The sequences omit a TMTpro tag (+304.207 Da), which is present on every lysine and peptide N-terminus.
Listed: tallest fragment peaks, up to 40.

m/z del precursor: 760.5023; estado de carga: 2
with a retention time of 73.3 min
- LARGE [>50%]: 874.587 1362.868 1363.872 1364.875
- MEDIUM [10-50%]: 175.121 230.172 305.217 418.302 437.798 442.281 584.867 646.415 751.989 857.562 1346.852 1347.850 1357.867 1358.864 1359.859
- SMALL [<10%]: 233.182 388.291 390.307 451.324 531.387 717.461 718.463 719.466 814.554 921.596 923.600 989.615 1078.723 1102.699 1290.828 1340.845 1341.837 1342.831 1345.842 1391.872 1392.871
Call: LLDKPGLR [99%]
Modified residues: only the fixed ones; Formula: C57[13C]14H124N14[15N]4O17; Mass error: +10.4 ppm; Share of listed intensity explained: 34%; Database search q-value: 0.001
Matched peaks: y1 = 175.121, cleaved tag = 305.217, a1 = 390.307, b1 = 418.302, y5++ = 437.798, y4 = 442.281, b2 = 531.387, b3 = 646.415, precursor-NH3++ = 751.989, y5-NH3 = 857.562, y5 = 874.587, y6 = 989.615, b4 = 1078.723, y7 = 1102.699

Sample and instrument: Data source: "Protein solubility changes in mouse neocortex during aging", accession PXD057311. Sample organism: Mus musculus. Sample details: run type: fraction series; material: neocortex; fraction: basic pH fraction 30. Digestion: trypsin. Fragment spectra were generated by HCD and measured on Orbitrap Exploris 480.